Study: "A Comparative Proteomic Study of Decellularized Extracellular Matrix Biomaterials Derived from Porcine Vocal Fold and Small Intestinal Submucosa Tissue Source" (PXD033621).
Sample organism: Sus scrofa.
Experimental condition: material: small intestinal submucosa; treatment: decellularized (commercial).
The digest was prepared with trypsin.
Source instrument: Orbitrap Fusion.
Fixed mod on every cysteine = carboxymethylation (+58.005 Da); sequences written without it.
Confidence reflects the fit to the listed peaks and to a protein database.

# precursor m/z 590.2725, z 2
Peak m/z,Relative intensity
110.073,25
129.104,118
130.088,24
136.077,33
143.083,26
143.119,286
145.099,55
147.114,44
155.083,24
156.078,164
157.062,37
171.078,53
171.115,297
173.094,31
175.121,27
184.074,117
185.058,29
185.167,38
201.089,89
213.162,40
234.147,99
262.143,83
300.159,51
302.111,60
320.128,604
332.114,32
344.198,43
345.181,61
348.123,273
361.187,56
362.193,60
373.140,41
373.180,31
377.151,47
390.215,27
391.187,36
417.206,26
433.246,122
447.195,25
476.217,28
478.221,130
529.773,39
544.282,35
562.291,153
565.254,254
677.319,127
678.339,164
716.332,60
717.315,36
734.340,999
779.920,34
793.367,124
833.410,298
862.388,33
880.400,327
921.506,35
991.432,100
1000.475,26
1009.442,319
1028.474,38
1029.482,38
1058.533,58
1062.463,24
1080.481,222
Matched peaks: y1-H2O (129.104), y1-NH3 (130.088), a2 (143.119), y1 (147.114), b2 (171.115), y2 (262.143), b3 (300.159), int ESD (332.114), y3-H2O (373.180), y3 (391.187), int LSSE (417.206), y4 (478.221), y5 (565.254), y6 (678.339), y7 (793.367), y8-H2O (862.388), y8 (880.400), y9-H2O (991.432), y9 (1009.442), y10-H2O (1062.463), y10 (1080.481)
Top hit: VAESDLSSEDK (0.99)
Formula: C47H78N12O23 | Precursor error: +0.1 ppm | Share of listed intensity explained: 39% | Observed mass: 1178.530 Da